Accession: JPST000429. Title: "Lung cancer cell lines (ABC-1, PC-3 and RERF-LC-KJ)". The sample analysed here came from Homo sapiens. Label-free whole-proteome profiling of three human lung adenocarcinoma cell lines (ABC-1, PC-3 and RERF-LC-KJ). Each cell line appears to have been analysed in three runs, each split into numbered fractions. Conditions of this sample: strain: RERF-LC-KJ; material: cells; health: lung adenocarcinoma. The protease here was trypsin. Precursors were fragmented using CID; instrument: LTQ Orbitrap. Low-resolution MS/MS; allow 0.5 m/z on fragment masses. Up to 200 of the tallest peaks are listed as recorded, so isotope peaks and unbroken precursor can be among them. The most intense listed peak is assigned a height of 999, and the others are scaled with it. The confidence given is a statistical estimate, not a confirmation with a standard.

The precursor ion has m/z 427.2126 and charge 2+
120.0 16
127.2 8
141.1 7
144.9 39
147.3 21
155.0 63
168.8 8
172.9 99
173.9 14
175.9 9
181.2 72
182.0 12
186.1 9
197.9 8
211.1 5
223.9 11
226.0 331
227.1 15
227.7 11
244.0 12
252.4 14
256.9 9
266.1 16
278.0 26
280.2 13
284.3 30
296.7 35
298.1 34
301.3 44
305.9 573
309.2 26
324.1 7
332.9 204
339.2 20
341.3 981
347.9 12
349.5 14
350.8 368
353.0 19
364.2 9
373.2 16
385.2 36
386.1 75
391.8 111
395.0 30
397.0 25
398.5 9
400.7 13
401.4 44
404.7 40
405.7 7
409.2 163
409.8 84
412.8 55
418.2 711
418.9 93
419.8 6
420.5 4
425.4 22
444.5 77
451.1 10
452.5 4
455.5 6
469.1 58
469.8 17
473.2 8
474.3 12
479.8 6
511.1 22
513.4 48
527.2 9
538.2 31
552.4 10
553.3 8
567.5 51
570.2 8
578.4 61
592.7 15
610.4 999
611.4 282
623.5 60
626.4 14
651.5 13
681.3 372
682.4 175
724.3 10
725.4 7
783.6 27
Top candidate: ATAPQTQH
Chance of being right: 0.99
Modifications: none
Elemental formula: C35H56N12O13
Calculated mass: 852.4090 Da
Intensity explained: 68%
Organism: Homo sapiens
Precursor neutral mass: 852.411 Da
Peak labels: 155.0 b2-H2O | 172.9 b2 | 226.0 b3-H2O | 284.3 y2 | 305.9 y5 2+ | 341.3 b4 or y6 2+ | 385.2 y3 | 391.8 y7 2+ | 418.2 precursor-H2O 2+ | 469.1 b5 | 513.4 y4 | 610.4 y5 | 611.4 y5 isotope | 681.3 y6 | 682.4 y6 isotope